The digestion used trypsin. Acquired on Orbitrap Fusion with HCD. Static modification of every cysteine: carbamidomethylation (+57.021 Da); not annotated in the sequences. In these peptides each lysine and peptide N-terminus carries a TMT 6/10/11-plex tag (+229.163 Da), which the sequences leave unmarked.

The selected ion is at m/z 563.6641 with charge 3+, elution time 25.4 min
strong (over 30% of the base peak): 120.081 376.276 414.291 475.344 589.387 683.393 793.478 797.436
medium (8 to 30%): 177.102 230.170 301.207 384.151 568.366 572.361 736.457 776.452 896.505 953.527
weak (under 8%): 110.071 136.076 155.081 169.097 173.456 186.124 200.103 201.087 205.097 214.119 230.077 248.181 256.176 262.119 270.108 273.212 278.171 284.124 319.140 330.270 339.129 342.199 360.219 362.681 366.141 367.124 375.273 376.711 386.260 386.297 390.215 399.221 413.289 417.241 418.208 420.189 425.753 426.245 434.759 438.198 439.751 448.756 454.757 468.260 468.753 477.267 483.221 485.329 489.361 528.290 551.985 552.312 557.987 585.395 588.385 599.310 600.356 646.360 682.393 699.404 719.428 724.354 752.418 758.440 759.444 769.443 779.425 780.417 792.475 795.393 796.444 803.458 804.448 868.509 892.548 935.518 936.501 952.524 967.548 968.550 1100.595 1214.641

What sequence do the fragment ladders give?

The uncharged mass of the precursor at m/z 563.6641 (3+) is 1687.970 Da.

y ions in order from the C-terminus, measured from water plus a proton (19.018):
y1 376.276: +357.258 = K(+229.16)
y2 475.344: +99.068 = V
y3 589.387: +114.043 = N
y4 736.457: +147.070 = F
y5 793.478: +57.021 = G
y6 892.548: +99.070 = V
Going from the last y ion to the whole peptide (MH+): 796.43 = an unread stretch

b ladder, starting at 1.007 for a proton, read from the N-terminus:
b1 301.207: +300.200 = A with the terminal +229.16
b2 414.291: +113.084 = L/I
b4 568.366: +154.075 = a gap that may be G + P (this step gives no order)
b5 683.393: +115.027 = D
b6 797.436: +114.043 = N
b7 896.505: +99.069 = V
b8 953.527: +57.022 = G
b9 1100.595: +147.068 = F
b10 1214.641: +114.046 = N
Spacing between the final b ion and MH+ minus water: 456.33 = a gap that may be K(+229.16) + V (this step gives no order)

Result: AL<154.075>DNVGFNVK, incomplete where a mass is shown. Any L could be I.

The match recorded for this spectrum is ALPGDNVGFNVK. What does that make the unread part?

154.075 = PG (calculated 154.074)
Peptide mass: 1687.966 Da (calculated).

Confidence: 0.99
Identified fragments:
immonium F 120.081
int PG 155.081
int GF-CO 177.102
int NV-CO 186.124
int GF 205.097
int NV 214.119
int DN 230.077
tag ion 230.170
int FN 262.119
int PGD 270.108
a1 273.212
b1 301.207
int GFN 319.140
y4-NH3++ 360.219
y1 376.276
int PGDN 384.151
a2 386.297
b2 414.291
int NVGF 418.208
y2 475.344
int PGDNV 483.221
y8-H2O++ 552.312
prec-NH3+++ 557.987
b4 568.366
y3-NH3 572.361
y3 589.387
b5 683.393
y4-NH3 719.428
y4 736.457
a6 769.443
y5-NH3 776.452
b6-H2O 779.425
b6-NH3 780.417
y5 793.478
b6 797.436
a7 868.509
y6 892.548
b7 896.505
b8-H2O 935.518
b8-NH3 936.501
b8 953.527
b9 1100.595
b10 1214.641